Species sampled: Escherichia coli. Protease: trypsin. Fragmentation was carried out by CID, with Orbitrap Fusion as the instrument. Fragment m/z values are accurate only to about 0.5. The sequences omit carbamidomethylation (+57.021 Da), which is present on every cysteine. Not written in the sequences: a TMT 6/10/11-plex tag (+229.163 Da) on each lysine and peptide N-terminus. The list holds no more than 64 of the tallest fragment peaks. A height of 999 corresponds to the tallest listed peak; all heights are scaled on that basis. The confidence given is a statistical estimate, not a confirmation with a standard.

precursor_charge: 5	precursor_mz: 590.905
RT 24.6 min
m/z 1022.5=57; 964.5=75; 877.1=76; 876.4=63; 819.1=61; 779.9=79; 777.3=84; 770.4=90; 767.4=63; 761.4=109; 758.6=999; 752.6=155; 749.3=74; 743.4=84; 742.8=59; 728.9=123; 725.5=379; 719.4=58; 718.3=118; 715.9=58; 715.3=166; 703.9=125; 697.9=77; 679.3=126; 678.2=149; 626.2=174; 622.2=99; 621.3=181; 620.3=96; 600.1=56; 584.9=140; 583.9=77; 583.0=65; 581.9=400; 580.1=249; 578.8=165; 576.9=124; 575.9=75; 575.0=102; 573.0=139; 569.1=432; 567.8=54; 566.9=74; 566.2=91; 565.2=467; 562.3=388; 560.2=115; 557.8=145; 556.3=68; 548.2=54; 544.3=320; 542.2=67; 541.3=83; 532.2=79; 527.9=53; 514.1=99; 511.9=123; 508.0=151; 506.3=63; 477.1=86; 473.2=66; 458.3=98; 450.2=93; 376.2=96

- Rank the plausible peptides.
  GDYGGYKDDSGVHHLNVLDFQR
Match confidence: very high

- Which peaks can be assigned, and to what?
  {"y3": 450.2, "y5": 678.2, "y6": 777.3, "y12^2": 718.3, "y13^2": 761.4, "y13^3": 508.0, "y14^2": 819.1, "y15^2": 876.4, "y15^3": 584.9, "y16^3": 703.9, "b9^2": 715.3, "b16^3": 725.5, "y4 or b3": 565.2}

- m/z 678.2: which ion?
  The peak at m/z 678.2 is assigned to y5, which represents the last 5 residues (LDFQR), charge 1+.

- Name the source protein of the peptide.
  1,4-dihydroxy-2-naphthoyl-CoA synthase (menB, P0ABU0), residues 92 to 113.

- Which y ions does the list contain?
  y3, y5, y6, y12, y13, y14, y15 and y16.

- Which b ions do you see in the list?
  b9 and b16.